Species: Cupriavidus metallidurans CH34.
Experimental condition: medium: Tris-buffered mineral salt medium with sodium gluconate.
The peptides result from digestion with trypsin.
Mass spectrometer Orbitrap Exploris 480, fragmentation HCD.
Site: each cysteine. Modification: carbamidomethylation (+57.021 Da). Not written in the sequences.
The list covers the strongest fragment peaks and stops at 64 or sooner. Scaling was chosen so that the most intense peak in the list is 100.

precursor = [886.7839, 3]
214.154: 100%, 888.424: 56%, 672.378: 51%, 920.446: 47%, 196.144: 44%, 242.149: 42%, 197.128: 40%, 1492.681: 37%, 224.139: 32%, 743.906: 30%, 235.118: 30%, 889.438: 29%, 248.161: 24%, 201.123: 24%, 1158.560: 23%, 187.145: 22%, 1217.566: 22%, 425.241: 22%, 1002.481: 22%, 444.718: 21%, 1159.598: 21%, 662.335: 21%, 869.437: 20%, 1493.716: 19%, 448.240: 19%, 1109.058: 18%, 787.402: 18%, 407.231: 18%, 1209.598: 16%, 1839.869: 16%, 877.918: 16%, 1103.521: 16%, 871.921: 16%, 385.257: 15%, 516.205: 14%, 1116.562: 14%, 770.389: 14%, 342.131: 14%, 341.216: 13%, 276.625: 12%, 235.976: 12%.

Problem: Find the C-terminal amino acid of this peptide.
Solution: Lysine, written K.

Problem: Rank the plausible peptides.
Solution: QIVTLTYPHIGNYGVNPEDVEATK
Estimated probability: 99%

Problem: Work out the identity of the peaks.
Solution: 248.16 [y2+], 448.24 [y4+], 662.34 [y6+], 888.42 [y8+], 444.72 [y8++], 1002.48 [y9+], 1158.56 [y11+], 1492.68 [y14+], 871.92 [y16++], 1839.87 [y17+], 920.45 [y17++], 1109.06 [y20++], 242.15 [b2+], 341.22 [b3+], 224.14 [b2-H2O+], 425.24 [b4-NH3+], 770.39 [b14-H2O++], 214.15 [a2+], 201.12 [internal-VT], 235.12 [internal-PH], 342.13 [internal-PED]

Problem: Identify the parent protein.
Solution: Carbamoyl phosphate synthase small chain (carA, Q1LLA2), residues 54 to 77.

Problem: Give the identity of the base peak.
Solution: m/z 214.154 is assigned as a2+, that is, the first 2 residues (QI), charge 1+, minus CO.

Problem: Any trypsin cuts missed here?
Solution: Zero.